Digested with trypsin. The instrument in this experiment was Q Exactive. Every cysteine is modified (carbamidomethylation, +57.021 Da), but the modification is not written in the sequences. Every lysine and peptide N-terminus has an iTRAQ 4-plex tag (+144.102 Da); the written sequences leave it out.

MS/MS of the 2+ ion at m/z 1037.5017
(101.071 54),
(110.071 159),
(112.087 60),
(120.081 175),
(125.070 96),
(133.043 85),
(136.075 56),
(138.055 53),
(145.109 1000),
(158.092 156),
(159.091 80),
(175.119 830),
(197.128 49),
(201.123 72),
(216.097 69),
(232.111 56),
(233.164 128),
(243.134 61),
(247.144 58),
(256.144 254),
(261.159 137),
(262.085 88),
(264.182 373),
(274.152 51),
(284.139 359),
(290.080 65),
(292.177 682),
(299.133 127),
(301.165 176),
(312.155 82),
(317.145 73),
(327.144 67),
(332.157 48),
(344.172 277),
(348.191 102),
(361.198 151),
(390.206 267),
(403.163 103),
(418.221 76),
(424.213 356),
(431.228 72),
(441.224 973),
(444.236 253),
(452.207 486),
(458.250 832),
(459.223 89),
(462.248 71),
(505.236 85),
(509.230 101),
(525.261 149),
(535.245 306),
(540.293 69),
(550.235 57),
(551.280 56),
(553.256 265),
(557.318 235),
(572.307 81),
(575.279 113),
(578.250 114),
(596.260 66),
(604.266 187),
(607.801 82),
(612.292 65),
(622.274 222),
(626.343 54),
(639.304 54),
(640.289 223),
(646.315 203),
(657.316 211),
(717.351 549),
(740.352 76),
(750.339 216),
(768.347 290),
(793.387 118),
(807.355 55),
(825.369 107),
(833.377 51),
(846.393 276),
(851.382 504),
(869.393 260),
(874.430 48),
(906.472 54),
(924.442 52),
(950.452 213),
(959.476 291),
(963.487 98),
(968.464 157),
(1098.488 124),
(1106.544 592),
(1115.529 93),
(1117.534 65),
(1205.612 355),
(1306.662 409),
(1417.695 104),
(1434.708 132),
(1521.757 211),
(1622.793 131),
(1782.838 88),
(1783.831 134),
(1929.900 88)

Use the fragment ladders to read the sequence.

The precursor appears at m/z 1037.5017 with charge 2+; its neutral mass is 2072.989 Da.

y ladder, starting at 19.018 for water plus a proton, read from the C-terminus:
y1 175.119: +156.101 = R
y2 361.198: +186.079 = W
y3 458.250: +97.052 = P
y4 557.318: +99.068 = V
y5 717.351: +160.033 = C(+57.02)
y6 846.393: +129.042 = E
y7 959.476: +113.083 = L/I
y8 1106.544: +147.068 = F
y9 1205.612: +99.068 = V
y10 1306.662: +101.050 = T
y11 1434.708: +128.046 = Q
y12 1521.757: +87.049 = S
y13 1622.793: +101.036 = T
y14 1782.838: +160.045 = C(+57.02)
Delta mass, final y ion to intact peptide (MH+): 291.16 = F with the terminal +144.10

b series, read from the N-terminus, starting from a proton (1.007):
b1 292.177: +291.170 = F with the terminal +144.10
b2 452.207: +160.030 = C(+57.02)
b3 553.256: +101.049 = T
b4 640.289: +87.033 = S
b5 768.347: +128.058 = Q
b6 869.393: +101.046 = T
b7 968.464: +99.071 = V
b8 1115.529: +147.065 = F

Result: FCTSQTVFLECVPWR, 2072.993 Da (calculated). The masses do not tell L from I, so that choice is not read from the ladders.

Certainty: almost certain
Annotated peaks:
175.119,y1
361.198,y2
458.250,y3
557.318,y4
717.351,y5
846.393,y6
959.476,y7
1106.544,y8
1205.612,y9
1306.662,y10
1434.708,y11
1521.757,y12
1622.793,y13
1782.838,y14
292.177,b1
452.207,b2
553.256,b3
640.289,b4
768.347,b5
869.393,b6
968.464,b7
1115.529,b8
158.092,y1-NH3
344.172,y2-NH3
441.224,y3-NH3
540.293,y4-NH3
1417.695,y11-NH3
535.245,b3-H2O
622.274,b4-H2O
750.339,b5-H2O
851.382,b6-H2O
950.452,b7-H2O
264.182,a1
424.213,a2
525.261,a3
612.292,a4
740.352,a5
197.128,VP internal
201.123,TV internal
216.097,SQ internal
233.164,FL-CO internal
243.134,LE internal
247.144,VF internal
256.144,PW-CO internal
261.159,FL internal
262.085,CT internal
284.139,PW internal
290.080,EC internal
299.133,TSQ-H2O internal
317.145,TSQ internal
348.191,TVF internal
403.163,LEC internal
550.235,FLEC internal
101.071,imm. Q
112.087,imm. R-NH3
120.081,imm. F
133.043,imm. C(cam)
159.091,imm. W
145.109,intact tag
1783.831,y14 13C